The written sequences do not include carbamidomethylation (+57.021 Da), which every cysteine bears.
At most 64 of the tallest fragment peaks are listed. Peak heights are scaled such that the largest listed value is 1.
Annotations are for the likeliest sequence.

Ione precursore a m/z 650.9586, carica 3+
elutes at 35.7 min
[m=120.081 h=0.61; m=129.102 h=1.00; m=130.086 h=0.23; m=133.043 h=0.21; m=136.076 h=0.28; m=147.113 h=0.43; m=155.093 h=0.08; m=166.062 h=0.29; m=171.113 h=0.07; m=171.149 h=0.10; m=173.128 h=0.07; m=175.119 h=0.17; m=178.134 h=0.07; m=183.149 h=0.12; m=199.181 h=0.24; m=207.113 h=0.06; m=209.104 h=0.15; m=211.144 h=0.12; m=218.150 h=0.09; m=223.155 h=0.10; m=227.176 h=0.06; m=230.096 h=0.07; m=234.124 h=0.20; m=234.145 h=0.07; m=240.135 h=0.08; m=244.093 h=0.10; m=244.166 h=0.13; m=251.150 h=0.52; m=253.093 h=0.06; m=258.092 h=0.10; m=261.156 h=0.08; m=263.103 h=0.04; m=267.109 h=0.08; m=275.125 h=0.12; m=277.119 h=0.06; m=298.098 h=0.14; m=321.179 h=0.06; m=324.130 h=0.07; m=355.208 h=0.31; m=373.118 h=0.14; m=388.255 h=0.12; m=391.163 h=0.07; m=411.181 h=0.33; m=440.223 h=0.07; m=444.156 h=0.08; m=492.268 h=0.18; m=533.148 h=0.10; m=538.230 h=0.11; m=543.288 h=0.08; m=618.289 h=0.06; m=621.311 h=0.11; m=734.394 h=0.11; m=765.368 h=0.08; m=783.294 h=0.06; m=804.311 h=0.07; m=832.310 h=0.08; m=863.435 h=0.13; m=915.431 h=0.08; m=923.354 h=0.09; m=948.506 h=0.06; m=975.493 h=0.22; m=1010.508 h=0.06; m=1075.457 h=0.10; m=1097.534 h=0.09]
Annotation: 147.113 y1, 218.150 y2, 355.208 y3, 492.268 y4, 621.311 y5, 734.394 y6, 863.435 y7, 1010.508 y8, 1097.534 y9, 251.150 b2, 411.181 b3, 783.294 b6, 129.102 y1-H2O, 130.086 y1-NH3, 923.354 b8-H2O, 223.155 a2, 373.118 internal-PCD, 444.156 internal-PCDA, 533.148 internal-CPCD, 120.081 imm F, 133.043 imm C(cam)
Top hit: IHCPCDASFEIEHHAK (confident)
Mods: only the fixed ones
Formula: C83H123N25O26S2
Calculated monoisotopic mass: 1949.8513 Da
Intensity explained: 52%
Neutral mass: 1949.854 Da

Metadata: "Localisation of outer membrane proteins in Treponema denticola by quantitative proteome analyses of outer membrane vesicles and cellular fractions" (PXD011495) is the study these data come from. Species: Treponema denticola ATCC 35405. Conditions of this sample: strain: ATCC 35405. Protease for the digest: trypsin. The instrument was Q Exactive.